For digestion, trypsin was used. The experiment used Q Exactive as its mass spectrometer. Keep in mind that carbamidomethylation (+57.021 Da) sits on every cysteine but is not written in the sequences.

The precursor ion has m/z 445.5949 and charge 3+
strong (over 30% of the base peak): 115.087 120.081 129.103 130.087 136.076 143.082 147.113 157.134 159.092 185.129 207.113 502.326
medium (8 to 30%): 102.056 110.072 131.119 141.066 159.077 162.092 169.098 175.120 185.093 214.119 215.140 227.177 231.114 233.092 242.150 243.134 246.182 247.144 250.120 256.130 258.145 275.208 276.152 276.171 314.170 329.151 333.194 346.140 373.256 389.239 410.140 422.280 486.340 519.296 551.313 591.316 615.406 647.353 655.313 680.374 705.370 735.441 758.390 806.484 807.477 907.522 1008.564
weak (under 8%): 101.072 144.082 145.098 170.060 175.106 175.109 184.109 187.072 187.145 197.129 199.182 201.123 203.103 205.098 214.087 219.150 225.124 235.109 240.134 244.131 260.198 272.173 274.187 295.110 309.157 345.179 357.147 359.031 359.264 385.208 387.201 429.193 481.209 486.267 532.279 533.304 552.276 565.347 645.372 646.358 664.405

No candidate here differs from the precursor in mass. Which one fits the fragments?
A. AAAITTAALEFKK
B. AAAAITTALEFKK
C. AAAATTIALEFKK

It is A, AAAITTAALEFKK. b and y ions with a match: 11 for A, 8 for B and 8 for C.

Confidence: very strong
Fragment assignments: 147.113 -> y(1) | 275.208 -> y(2) | 422.280 -> y(3) | 551.313 -> y(4) | 664.405 -> y(5) | 735.441 -> y(6) | 806.484 -> y(7) | 907.522 -> y(8) | 1008.564 -> y(9) | 143.082 -> b(2) | 214.119 -> b(3) | 129.103 -> y(1)-18 | 130.087 -> y(1)-17 | 533.304 -> y(4)-18 | 115.087 -> a(2) | 244.131 -> int(TAA) | 314.170 -> int(ALE) | 345.179 -> int(TTAA) | 385.208 -> int(AALE) | 102.056 -> imm(E) | 120.081 -> imm(F)